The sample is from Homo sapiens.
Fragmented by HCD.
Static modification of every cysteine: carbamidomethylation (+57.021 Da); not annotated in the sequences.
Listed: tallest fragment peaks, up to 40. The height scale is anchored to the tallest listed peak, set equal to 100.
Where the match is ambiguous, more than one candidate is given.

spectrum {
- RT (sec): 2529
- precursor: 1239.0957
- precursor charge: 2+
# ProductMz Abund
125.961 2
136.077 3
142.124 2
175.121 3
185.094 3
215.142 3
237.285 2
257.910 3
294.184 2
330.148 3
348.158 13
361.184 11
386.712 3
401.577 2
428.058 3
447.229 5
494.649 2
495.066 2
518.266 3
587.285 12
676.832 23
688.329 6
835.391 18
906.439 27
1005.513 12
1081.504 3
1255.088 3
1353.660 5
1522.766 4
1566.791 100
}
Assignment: [Acetyl]-IANDQGNRITPSYVAFTPEGER
Chance of being right: 90%
Mods: acetylation on the N-terminus
Monoisotopic mass: 2476.1983 Da
Error: -8.6 ppm
Bond coverage: 9 of 21
Organism: Homo sapiens
Measured neutral mass: 2476.177 Da
Residues the ladder does not order: I1-R8, I9-T10, P11-Y13, P18-E19, G20-E21
Peak labels: imm(Y) (136.077), y1+ (175.121), internal PS (185.094), internal IT (215.142), internal PSY-H2O (330.148), internal PSY (348.158), y3+ (361.184), internal PSYV (447.229), internal PSYVA (518.266), y5+ (587.285), y12++ (676.832), y6+ (688.329), y7+ (835.391), y8+ (906.439), y9+ (1005.513), y14+ (1566.791)